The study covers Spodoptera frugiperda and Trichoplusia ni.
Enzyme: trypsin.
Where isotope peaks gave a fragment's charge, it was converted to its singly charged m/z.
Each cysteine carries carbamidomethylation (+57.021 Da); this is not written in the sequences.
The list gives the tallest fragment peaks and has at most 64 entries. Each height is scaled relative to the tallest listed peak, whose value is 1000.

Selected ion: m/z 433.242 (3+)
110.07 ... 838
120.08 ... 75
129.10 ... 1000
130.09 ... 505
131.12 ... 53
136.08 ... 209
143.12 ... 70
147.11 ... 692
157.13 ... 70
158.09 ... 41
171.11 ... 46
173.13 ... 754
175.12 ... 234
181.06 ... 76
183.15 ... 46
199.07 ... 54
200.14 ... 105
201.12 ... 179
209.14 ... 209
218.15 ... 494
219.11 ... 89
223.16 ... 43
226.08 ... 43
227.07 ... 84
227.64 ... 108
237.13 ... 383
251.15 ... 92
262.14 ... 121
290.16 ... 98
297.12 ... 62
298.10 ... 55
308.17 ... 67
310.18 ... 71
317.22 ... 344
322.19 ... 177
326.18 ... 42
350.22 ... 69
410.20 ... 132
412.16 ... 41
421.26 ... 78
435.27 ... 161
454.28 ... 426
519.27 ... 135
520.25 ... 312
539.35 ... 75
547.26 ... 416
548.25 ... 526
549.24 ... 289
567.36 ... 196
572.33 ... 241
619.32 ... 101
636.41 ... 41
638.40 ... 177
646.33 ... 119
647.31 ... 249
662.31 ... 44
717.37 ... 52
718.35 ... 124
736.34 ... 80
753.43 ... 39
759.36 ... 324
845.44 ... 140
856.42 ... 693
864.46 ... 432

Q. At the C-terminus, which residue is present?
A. Arginine [R].

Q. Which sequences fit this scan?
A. SLIKPPIDSGDR (near certain, 99%)

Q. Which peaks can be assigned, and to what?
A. 158.09 -> y1-NH3, 173.13 -> a2, 175.12 -> y1, 201.12 -> b2, 539.35 -> b5, 636.41 -> b6, 662.31 -> y6, 759.36 -> y7, 856.42 -> y8

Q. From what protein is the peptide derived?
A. Protein arginine methyltransferase NDUFAF7 (SFRICE_028539, A0A2H1V8W4, Spodoptera frugiperda), residues 306 to 317; the same sequence is also encoded elsewhere (other genes: 1).

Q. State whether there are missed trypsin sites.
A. Missed cleavages: none.

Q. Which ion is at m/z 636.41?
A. The ion b6 gives the peak at m/z 636.41; it corresponds to the first 6 residues (SLIKPP), charge 1+.